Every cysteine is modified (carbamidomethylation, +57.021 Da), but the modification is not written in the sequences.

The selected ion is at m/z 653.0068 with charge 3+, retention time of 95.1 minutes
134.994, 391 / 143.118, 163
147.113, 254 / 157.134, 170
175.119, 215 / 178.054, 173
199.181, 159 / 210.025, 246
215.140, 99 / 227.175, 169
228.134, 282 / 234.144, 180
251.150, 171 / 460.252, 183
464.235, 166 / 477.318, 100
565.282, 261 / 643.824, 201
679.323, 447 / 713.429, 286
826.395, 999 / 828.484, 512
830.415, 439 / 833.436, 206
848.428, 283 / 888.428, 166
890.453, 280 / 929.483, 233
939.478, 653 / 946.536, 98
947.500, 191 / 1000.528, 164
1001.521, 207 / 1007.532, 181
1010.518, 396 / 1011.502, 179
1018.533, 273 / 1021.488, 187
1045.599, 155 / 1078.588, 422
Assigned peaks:
m/z 147.113: y1
m/z 234.144: y2
m/z 464.235: y4
m/z 565.282: y5
m/z 679.323: y6
m/z 826.395: y7
m/z 939.478: y8
m/z 1010.518: y9
m/z 848.428: b8
m/z 947.500: b9
m/z 1018.533: b10
m/z 830.415: b8-H2O
m/z 929.483: b9-H2O
m/z 1000.528: b10-H2O
m/z 251.150: internal LH
Likeliest peptide: EAPLHVSNVAIFNTETSK (almost certain, 99%)
Modifications: none
Molecular formula: C86H137N23O29
Monoisotopic mass: 1955.9953 Da
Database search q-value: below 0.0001
Protein: Large ribosomal subunit protein uL24 (rplX, Q9HWE6)
Precursor neutral mass: 1955.999 Da

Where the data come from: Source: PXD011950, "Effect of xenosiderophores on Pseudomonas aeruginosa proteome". The sample was taken from Pseudomonas aeruginosa PAO1. Recorded for this sample: strain: PAO1; material: cell lysate; medium: iron-starvation medium. Proteins were digested with trypsin. The experiment used Q Exactive as its mass spectrometer.